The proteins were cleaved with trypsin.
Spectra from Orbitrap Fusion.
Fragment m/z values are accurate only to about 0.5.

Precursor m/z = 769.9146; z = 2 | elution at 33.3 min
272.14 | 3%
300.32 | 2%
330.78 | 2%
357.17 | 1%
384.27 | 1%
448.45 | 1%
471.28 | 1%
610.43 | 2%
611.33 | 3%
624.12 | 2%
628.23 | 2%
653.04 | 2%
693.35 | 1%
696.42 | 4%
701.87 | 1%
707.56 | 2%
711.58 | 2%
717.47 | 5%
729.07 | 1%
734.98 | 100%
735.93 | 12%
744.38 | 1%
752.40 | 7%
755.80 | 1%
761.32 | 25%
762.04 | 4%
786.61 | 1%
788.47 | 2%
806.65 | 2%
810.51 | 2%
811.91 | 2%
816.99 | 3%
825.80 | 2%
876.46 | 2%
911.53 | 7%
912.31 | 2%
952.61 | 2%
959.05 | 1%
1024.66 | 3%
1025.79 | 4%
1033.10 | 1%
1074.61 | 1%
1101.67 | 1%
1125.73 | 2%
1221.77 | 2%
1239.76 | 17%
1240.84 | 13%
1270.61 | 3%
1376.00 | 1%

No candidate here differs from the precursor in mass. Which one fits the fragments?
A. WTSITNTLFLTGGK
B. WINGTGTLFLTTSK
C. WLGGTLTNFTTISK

C, sequence WLGGTLTNFTTISK. Counting the matched b and y ions gives 1 for A, 5 for B and 11 for C.

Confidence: firm, 99%
Ions assigned: a2 at 272.14, b2 at 300.32, b6-H2O at 610.43, y6 at 696.42, precursor-H2O²⁺ at 761.32, y8 at 911.53, y9 at 1024.66, y10 at 1125.73, y12-H2O at 1221.77, y12 at 1239.76, y12 iso1 at 1240.84